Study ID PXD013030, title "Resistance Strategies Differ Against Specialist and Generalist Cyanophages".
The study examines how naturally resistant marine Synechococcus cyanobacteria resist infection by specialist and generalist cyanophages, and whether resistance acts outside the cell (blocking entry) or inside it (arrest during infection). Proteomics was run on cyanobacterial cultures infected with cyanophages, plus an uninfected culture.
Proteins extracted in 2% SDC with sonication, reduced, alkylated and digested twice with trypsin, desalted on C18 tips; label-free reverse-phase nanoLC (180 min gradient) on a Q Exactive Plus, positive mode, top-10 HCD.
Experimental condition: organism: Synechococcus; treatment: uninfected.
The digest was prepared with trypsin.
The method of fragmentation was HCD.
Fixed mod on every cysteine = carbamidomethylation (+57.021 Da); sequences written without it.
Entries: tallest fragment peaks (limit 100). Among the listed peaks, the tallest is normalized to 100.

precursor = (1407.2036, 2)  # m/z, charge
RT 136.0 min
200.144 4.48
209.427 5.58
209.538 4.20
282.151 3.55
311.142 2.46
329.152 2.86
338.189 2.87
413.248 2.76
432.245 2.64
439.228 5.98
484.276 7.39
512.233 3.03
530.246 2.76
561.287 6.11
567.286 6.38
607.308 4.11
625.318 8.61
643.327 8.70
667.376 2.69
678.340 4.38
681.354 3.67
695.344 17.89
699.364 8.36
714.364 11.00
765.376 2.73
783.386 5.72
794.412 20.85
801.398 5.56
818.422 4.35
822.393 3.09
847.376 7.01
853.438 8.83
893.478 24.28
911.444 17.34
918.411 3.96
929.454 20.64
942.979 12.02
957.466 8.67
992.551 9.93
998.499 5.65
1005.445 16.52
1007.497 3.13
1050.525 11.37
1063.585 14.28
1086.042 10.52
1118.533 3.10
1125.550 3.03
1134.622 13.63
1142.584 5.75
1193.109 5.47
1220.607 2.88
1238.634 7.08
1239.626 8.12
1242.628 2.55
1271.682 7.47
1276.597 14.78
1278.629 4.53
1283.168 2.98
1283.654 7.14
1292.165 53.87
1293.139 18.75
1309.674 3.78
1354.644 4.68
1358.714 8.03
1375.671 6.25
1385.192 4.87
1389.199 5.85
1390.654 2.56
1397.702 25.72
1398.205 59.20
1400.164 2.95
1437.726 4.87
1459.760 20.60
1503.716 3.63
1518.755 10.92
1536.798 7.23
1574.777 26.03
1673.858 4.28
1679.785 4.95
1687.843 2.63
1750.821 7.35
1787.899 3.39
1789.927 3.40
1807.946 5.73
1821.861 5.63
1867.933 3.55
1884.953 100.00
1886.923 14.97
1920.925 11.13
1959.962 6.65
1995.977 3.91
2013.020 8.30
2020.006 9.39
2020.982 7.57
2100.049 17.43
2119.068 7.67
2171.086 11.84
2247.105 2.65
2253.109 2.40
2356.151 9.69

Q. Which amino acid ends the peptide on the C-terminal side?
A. Arginine, written R.

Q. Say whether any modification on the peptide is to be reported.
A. No, none.

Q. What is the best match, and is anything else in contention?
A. TEPTTLASQPNVDTSHAAVVVQQTYR (high)

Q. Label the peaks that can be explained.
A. y3 (439.228), int. PTTLA (484.276), b5-H2O (512.233), b5 (530.246), y4 (567.286), b6-H2O (625.318), b6 (643.327), y5 (695.344), b7 (714.364), b8-H2O (783.386), y6 (794.412), b8 (801.398), y7 (893.478), b9 (929.454), y17^2 (942.979), y8 (992.551), y18-NH3^2 (998.499), y19^2 (1050.525), y9 (1063.585), y20^2 (1086.042), y10 (1134.622), y21^2 (1142.584), y22^2 (1193.109), b12 (1239.626), y11 (1271.682), y24-NH3^2 (1283.654), y24^2 (1292.165), b13 (1354.644), y12 (1358.714), prec-H2O^2 (1398.205), y13 (1459.760), y14 (1574.777), y15 (1673.858), b16 (1679.785), b17 (1750.821), y16 (1787.899), b18 (1821.861), y17-NH3 (1867.933), y17 (1884.953), b19 (1920.925), y18-NH3 (1995.977), y18 (2013.020), b20 (2020.006), y19 (2100.049), b21 (2119.068), y20 (2171.086), b22 (2247.105)

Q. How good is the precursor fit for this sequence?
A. That is an error of -2.3 ppm, since the calculated m/z is 1407.2069.

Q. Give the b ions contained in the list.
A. b5, b6, b7, b8, b9, b12, b13, b16, b17, b18, b19, b20, b21 and b22.